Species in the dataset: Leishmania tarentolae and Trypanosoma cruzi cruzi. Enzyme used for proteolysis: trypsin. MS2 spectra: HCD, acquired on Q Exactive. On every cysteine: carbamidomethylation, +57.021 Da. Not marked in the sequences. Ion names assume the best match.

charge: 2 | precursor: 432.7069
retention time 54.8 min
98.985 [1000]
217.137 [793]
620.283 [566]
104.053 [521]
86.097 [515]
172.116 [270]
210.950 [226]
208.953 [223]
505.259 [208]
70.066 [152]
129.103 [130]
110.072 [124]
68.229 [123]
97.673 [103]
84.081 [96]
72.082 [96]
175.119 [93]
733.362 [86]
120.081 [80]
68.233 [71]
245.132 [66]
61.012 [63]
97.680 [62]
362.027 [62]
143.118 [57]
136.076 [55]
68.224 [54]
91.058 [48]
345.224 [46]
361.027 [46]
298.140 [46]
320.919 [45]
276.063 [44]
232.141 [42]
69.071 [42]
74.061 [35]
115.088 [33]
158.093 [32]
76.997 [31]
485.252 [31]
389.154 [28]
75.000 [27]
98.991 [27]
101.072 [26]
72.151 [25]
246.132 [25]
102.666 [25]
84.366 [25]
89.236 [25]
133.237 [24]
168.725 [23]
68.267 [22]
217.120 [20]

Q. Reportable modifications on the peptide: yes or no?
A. No, nothing to report.

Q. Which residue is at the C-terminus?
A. R, arginine.

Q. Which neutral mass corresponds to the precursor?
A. 863.399 Da = 2 × (m/z − 1.00728).

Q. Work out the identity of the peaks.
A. 175.119 (y1+ +R); 232.141 (y2+ +G); 345.224 (y3+ +I); 505.259 (y4+ +C); 620.283 (y5+ +D); 733.362 (y6+ +I); 245.132 (b2+ +MI); 158.093 (y1-NH3+); 217.137 (a2+); 276.063 (internal DC); 86.097 (L/I immonium); 104.053 (M immonium)

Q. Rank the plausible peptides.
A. MIDCIGR (99%)

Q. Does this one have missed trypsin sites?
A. Zero missed sites.

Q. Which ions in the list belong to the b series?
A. b2.

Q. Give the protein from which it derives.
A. Major vault protein (LtaPh_0500700, A0A640KE01, Leishmania tarentolae), residues 777 to 783.